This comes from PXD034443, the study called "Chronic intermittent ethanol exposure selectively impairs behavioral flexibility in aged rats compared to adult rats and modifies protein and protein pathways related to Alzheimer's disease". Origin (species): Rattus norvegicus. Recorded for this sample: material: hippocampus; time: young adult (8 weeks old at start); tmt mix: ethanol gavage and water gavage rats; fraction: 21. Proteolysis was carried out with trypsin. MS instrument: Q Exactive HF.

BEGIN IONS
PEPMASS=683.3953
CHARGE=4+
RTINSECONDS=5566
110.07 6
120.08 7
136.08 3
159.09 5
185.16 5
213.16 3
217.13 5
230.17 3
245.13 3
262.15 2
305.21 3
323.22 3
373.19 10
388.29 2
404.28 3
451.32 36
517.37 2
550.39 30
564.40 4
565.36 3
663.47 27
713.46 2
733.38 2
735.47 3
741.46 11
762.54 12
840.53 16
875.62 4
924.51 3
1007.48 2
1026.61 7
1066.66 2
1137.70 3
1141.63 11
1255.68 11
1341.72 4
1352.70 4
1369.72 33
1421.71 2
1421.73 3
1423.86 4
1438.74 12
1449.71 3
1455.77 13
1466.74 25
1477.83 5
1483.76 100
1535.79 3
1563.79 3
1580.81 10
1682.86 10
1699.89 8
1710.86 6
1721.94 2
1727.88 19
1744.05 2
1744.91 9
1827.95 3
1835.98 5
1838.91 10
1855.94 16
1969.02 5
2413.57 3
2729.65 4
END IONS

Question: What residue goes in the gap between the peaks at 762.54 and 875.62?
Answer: The residue mass of leucine or isoleucine (L/I) is 113.08, which matches the gap of 113.08.

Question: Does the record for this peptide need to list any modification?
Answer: Yes. Reportable: a TMTpro tag on the N-terminus and a TMTpro tag on K18.

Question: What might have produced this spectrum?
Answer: (+304.21)-VISHVWDNNNPFQIVLVK(+304.21)
Assignment confidence: 99%

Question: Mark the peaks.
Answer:
110.07 imm(H)
120.08 imm(F)
159.09 imm(W)
185.16 internal IV-28
213.16 internal IV
217.13 internal PF-28
245.13 internal PF
305.21 cleaved tag
373.19 internal PFQ
404.28 b1
451.32 y1
517.37 b2
550.39 y2
663.47 y3
713.46 a4
733.38 b10-18^2+
741.46 b4
762.54 y4
840.53 b5
875.62 y5
1026.61 b6
1141.63 b7
1255.68 b8
1341.72 a9
1352.70 b9-17
1369.72 b9
1455.77 a10
1466.74 b10-17
1483.76 b10
1563.79 b11-17
1580.81 b11
1699.89 a12
1710.86 b12-17
1727.88 b12
1827.95 a13
1838.91 b13-17
1855.94 b13
1969.02 b14

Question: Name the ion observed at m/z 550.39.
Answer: Peak m/z 550.39 -> y2: the last 2 residues (VK), charge 1+.

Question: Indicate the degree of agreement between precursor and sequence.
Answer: Expected m/z 683.3951; deviation +0.3 ppm.